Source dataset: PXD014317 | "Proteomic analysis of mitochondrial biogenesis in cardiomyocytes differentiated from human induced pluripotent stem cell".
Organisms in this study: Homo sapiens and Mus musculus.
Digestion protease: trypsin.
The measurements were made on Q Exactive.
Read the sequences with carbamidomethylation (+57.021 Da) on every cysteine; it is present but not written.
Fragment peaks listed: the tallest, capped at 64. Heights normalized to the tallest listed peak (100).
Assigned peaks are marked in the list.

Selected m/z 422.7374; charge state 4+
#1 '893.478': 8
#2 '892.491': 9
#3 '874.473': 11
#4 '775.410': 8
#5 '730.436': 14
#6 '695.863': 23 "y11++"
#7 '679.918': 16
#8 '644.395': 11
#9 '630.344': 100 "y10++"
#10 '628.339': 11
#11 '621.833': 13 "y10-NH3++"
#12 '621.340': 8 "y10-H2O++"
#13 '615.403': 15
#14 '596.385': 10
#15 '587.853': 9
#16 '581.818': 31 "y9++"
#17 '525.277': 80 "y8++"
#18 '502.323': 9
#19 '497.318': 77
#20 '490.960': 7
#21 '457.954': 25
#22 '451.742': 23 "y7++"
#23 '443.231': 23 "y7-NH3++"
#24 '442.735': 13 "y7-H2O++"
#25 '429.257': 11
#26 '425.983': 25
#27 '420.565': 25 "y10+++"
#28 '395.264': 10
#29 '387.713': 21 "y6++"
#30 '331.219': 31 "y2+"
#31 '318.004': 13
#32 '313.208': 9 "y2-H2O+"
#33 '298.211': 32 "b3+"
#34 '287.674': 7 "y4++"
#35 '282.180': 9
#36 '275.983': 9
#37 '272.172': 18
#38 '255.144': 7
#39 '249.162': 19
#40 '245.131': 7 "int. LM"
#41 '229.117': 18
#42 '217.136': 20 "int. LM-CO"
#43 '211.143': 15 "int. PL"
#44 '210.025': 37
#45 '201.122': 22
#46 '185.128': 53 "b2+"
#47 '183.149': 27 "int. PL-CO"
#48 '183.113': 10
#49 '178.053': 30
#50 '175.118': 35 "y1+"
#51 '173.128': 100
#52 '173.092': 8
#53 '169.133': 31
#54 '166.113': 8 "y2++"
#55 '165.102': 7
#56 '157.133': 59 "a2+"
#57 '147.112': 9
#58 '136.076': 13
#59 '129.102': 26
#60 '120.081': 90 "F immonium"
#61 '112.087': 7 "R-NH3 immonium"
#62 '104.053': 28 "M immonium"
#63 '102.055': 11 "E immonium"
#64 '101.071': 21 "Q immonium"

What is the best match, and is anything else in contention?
{"IALMPLFQAEKDRR": "99%"}

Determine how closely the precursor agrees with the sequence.
The theoretical value, m/z 422.7383, yields a relative error of -2.0 ppm.

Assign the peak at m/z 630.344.
m/z 630.344 represents y10++, namely the last 10 residues (PLFQAEKDRR), charge 2+.